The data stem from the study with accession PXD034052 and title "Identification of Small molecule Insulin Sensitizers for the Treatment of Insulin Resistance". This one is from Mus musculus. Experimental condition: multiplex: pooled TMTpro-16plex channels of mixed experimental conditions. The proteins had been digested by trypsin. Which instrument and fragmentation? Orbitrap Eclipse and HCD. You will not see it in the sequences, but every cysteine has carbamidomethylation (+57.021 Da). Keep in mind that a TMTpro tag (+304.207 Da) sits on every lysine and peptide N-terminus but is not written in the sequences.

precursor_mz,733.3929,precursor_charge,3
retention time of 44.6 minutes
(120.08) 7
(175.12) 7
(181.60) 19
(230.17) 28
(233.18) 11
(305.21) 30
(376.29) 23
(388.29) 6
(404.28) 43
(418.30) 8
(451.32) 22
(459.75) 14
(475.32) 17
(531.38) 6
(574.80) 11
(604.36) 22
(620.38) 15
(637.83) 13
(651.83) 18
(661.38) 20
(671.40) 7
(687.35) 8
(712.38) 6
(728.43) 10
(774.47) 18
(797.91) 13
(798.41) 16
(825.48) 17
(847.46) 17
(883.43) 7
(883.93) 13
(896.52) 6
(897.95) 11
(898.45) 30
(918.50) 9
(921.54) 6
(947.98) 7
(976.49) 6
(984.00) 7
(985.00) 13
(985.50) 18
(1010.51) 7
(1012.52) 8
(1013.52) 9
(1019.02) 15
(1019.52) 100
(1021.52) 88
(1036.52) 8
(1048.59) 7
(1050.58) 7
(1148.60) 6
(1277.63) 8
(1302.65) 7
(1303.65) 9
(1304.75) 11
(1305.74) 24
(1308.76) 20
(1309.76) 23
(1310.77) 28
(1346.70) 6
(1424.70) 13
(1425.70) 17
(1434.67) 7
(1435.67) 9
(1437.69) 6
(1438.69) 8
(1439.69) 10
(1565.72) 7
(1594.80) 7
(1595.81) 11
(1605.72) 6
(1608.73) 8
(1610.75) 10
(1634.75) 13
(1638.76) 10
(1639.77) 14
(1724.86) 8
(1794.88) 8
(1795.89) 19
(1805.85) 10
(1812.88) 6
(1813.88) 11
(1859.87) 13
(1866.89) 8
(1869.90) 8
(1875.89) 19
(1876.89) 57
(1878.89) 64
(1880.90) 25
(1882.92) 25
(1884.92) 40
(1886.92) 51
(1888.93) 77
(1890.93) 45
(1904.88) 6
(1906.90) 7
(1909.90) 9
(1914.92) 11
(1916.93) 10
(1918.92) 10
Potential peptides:
1. VAEGIFETEAPGGYK, carrying a sodium ion in place of a proton (+21.982 Da) at an undetermined site | high, 90%
From protein: Glyoxalase domain-containing protein 4 (Glod4, Q9CPV4)
Residues: 110-124
Species: Mus musculus
Identified fragments: b1 at 404.28; cleaved tag at 305.21; a1 at 376.29; b3 at 604.36; y1 at 451.32; b4 at 661.38; b5 at 774.47; y10 13C at 1425.70; b2 at 475.32; y5 at 825.48; y12++ 13C at 798.41; y12++ at 797.91; y10 at 1424.70; y8++ at 574.80; y14++ at 897.95; y12 13C at 1595.81; y4 at 728.43; b9 13C at 1303.65; y14 at 1794.88; y9 at 1277.63; y12 at 1594.80; b9 at 1302.65; y3 at 671.40; b7 at 1050.58; imm F at 120.08; b6 at 921.54; y6 at 896.52; y8 at 1148.60